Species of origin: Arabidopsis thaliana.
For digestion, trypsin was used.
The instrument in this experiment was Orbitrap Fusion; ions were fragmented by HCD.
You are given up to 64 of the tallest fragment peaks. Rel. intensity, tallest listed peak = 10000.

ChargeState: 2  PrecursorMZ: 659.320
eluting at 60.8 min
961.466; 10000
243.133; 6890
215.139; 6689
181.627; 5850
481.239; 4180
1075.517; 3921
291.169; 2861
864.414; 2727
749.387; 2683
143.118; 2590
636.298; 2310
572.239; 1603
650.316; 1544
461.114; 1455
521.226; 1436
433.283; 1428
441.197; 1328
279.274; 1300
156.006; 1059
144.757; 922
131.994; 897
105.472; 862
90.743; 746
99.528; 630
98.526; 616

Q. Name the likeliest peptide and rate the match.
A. LENPDLDMVSGK
Assignment confidence: confident

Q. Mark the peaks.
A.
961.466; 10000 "y9"
243.133; 6890 "b2"
215.139; 6689 "a2"
181.627; 5850 "?"
481.239; 4180 "y9++"
1075.517; 3921 "y10"
291.169; 2861 "y3"
864.414; 2727 "y8"
749.387; 2683 "y7"
143.118; 2590 "?"
636.298; 2310 "y6"
572.239; 1603 "internal PDLDM"
650.316; 1544 "precursor-H2O++"
461.114; 1455 "?"
521.226; 1436 "?"
433.283; 1428 "?"
441.197; 1328 "internal PDLD"
279.274; 1300 "?"
156.006; 1059 "?"
144.757; 922 "?"
131.994; 897 "?"
105.472; 862 "?"
90.743; 746 "?"
99.528; 630 "?"
98.526; 616 "?"

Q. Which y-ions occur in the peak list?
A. y3, y6, y7, y8, y9 and y10.